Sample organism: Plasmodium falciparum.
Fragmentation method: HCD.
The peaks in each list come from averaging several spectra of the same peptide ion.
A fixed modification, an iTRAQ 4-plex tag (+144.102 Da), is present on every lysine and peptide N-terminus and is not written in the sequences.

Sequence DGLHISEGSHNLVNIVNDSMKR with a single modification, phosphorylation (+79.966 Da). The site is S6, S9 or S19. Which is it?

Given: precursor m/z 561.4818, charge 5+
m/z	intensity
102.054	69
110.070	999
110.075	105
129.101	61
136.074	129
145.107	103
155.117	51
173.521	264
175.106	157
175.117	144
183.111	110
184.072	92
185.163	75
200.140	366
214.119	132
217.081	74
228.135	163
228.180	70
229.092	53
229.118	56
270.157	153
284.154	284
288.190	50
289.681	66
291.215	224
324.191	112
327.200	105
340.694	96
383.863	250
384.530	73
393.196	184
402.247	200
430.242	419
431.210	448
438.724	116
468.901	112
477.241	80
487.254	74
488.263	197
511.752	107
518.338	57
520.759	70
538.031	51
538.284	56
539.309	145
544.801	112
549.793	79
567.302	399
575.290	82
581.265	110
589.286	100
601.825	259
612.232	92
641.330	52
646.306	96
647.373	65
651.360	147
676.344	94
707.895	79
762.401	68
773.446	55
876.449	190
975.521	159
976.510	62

For b10³⁺ at 393.196, b11³⁺ at 431.210 and b12³⁺ at 468.901, S19 gives a match and placement on S9 gives none. The evidence from b10³⁺ at 393.196, b11³⁺ at 431.210 and b12³⁺ at 468.901 fits S19 and not S6. DGLHISEGSHNLVNIVNDS[Phospho]MKR, with S19 as the site.

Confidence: secure
Fragment annotation: immonium E = 102.054 | immonium H = 110.070 | whole tag = 145.107 | y1 = 175.117 | internal-NL-CO = 200.140 | internal-VN = 214.119 | internal-SE = 217.081 | internal-NL = 228.135 | b4²⁺ = 284.154 | y3²⁺ = 289.681 | y4-H3PO4²⁺ = 324.191 | internal-NLV = 327.200 | b5²⁺ = 340.694 | b10³⁺ = 393.196 | a3 = 402.247 | b3 = 430.242 | b11³⁺ = 431.210 | y6-H3PO4²⁺ = 438.724 | b12³⁺ = 468.901 | b8²⁺ = 477.241 | y7-H3PO4²⁺ = 488.263 | b9-H2O²⁺ = 511.752 | b9²⁺ = 520.759 | a4 = 539.309 | y8-H3PO4²⁺ = 544.801 | b4 = 567.302 | b10²⁺ = 589.286 | y9-H3PO4²⁺ = 601.825 | b11²⁺ = 646.306 | y4-H3PO4 = 647.373 | y10-H3PO4²⁺ = 651.360 | y11-H3PO4²⁺ = 707.895 | y5-H3PO4 = 762.401 | y6-H3PO4 = 876.449 | y7-H3PO4 = 975.521 | y7-H3PO4 M+1 = 976.510